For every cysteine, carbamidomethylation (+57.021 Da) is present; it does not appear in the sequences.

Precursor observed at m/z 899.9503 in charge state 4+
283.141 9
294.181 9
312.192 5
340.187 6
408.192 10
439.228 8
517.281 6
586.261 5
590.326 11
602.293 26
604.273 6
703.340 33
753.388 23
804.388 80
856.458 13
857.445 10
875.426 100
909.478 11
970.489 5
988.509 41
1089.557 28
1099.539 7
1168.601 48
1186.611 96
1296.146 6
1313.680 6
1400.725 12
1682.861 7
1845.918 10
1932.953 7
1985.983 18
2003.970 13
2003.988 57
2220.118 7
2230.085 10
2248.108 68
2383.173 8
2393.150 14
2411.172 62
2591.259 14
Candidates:
1) KKEMPLEPVFNSPGQYSAPFYPTIATTYTYR: 99%
PTMs: none | Protein match: Uncharacterized protein (NVIE_1457, A0A060HQ44) | Organism: Nitrososphaera viennensis | Order not fixed by the main ion series: K1-M4, P5-E7, P8-N11, P13-Q15, P19-F20, T29-R31
Assignments:
283.141 9 internal PGQ
294.181 9 internal PTI-18
312.192 5 internal PTI
340.187 6 internal PLE
408.192 10 internal PFY
439.228 8 y(3)
517.281 6 b(4)
586.261 5 unassigned
590.326 11 unassigned
602.293 26 y(4)
604.273 6 internal PGQYSA
703.340 33 y(5)
753.388 23 unassigned
804.388 80 y(6)
856.458 13 b(7)
857.445 10 unassigned
875.426 100 y(7)
909.478 11 unassigned
970.489 5 unassigned
988.509 41 y(8)
1089.557 28 y(9)
1099.539 7 unassigned
1168.601 48 y(10)-18
1186.611 96 y(10)
1296.146 6 b(23)-18^2
1313.680 6 b(11)
1400.725 12 b(12)
1682.861 7 b(15)
1845.918 10 b(16)
1932.953 7 b(17)
1985.983 18 b(18)-18
2003.970 13 unassigned
2003.988 57 b(18)
2220.118 7 a(20)
2230.085 10 b(20)-18
2248.108 68 b(20)
2383.173 8 a(21)
2393.150 14 b(21)-18
2411.172 62 b(21)
2591.259 14 b(23)-18

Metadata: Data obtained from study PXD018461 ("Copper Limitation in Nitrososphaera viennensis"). The sample analysed here came from Nitrososphaera viennensis EN76. Recorded for this sample: strain: EN76; material: cells; treatment: copper limitation (TETA chelator); time: 13 days; extract: TRIzol protein extract. The proteins were cleaved with trypsin. Mass spectrometer: Q Exactive Plus. Peaks come from MaxQuant's processed lists, in which most multiply charged fragments are given as 1+.